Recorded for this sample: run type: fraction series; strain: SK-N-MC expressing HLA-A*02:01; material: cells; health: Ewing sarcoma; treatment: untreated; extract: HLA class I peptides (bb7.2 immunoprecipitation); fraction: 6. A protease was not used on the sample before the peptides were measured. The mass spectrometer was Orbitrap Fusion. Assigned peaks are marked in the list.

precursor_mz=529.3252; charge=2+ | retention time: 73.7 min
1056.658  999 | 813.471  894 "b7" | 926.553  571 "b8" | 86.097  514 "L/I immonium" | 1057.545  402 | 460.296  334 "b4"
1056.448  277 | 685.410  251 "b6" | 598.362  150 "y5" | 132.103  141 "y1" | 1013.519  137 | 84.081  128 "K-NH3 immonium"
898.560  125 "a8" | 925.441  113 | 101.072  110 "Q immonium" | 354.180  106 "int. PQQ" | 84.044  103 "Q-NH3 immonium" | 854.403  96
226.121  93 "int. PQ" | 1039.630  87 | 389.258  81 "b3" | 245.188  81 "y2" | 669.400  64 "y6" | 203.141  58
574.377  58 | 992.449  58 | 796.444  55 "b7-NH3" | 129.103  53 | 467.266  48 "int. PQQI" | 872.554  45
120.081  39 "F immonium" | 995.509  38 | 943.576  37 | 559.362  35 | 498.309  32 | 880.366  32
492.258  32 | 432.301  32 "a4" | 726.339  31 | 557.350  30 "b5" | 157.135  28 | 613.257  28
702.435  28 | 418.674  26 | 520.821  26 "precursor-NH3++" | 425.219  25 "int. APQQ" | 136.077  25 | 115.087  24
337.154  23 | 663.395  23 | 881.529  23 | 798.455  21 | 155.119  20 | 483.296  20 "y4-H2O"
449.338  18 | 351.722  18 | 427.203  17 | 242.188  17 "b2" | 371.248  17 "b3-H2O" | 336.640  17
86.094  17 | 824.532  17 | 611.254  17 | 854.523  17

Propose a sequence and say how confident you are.
KLFAPQQIL
Confidence: high, 99%

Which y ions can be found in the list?
y1, y2, y5 and y6.

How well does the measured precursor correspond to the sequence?
The m/z should be 529.3239 in theory, so the error is +2.5 ppm.

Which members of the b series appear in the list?
b2, b3, b4, b5, b6, b7 and b8.

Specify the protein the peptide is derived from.
Thymidine kinase, cytosolic (TK1, P04183), residues 220 to 228.